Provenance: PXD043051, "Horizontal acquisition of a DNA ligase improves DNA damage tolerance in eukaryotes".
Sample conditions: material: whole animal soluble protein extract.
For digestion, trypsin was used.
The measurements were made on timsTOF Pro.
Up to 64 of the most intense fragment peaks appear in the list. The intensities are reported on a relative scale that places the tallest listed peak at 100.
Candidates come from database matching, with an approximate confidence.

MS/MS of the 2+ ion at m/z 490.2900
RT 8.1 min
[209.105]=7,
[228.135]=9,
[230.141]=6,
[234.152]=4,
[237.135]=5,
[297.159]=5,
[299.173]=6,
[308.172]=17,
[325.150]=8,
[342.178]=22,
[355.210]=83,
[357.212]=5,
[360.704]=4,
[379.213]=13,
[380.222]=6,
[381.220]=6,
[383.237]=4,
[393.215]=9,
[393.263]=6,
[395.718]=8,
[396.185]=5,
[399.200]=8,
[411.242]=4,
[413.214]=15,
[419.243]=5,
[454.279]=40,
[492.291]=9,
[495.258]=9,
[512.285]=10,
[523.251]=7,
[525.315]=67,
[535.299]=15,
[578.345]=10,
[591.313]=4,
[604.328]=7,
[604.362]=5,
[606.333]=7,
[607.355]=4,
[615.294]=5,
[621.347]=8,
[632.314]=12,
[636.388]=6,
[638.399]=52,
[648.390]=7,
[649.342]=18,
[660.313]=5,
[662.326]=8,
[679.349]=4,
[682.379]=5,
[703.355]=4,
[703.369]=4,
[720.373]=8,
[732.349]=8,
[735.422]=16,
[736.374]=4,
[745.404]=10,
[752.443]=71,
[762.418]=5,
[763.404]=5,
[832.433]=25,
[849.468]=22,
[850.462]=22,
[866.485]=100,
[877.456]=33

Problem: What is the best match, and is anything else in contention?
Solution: INNLAVHAK - 99%

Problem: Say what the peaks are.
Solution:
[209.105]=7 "int HA",
[228.135]=9 "b2",
[230.141]=6 "n/a",
[234.152]=4 "n/a",
[237.135]=5 "int VH",
[297.159]=5 "n/a",
[299.173]=6 "int NLA",
[308.172]=17 "int AVH",
[325.150]=8 "b3-NH3",
[342.178]=22 "b3",
[355.210]=83 "y3",
[357.212]=5 "n/a",
[360.704]=4 "n/a",
[379.213]=13 "n/a",
[380.222]=6 "n/a",
[381.220]=6 "n/a",
[383.237]=4 "n/a",
[393.215]=9 "n/a",
[393.263]=6 "n/a",
[395.718]=8 "n/a",
[396.185]=5 "n/a",
[399.200]=8 "n/a",
[411.242]=4 "n/a",
[413.214]=15 "int NNLA",
[419.243]=5 "n/a",
[454.279]=40 "y4",
[492.291]=9 "n/a",
[495.258]=9 "n/a",
[512.285]=10 "n/a",
[523.251]=7 "n/a",
[525.315]=67 "y5",
[535.299]=15 "n/a",
[578.345]=10 "n/a",
[591.313]=4 "n/a",
[604.328]=7 "n/a",
[604.362]=5 "n/a",
[606.333]=7 "n/a",
[607.355]=4 "b6-H2O",
[615.294]=5 "n/a",
[621.347]=8 "n/a",
[632.314]=12 "n/a",
[636.388]=6 "n/a",
[638.399]=52 "y6",
[648.390]=7 "n/a",
[649.342]=18 "n/a",
[660.313]=5 "n/a",
[662.326]=8 "n/a",
[679.349]=4 "n/a",
[682.379]=5 "n/a",
[703.355]=4 "n/a",
[703.369]=4 "n/a",
[720.373]=8 "n/a",
[732.349]=8 "n/a",
[735.422]=16 "y7-NH3",
[736.374]=4 "n/a",
[745.404]=10 "b7-NH3",
[752.443]=71 "y7",
[762.418]=5 "n/a",
[763.404]=5 "n/a",
[832.433]=25 "n/a",
[849.468]=22 "n/a",
[850.462]=22 "n/a",
[866.485]=100 "y8",
[877.456]=33 "n/a"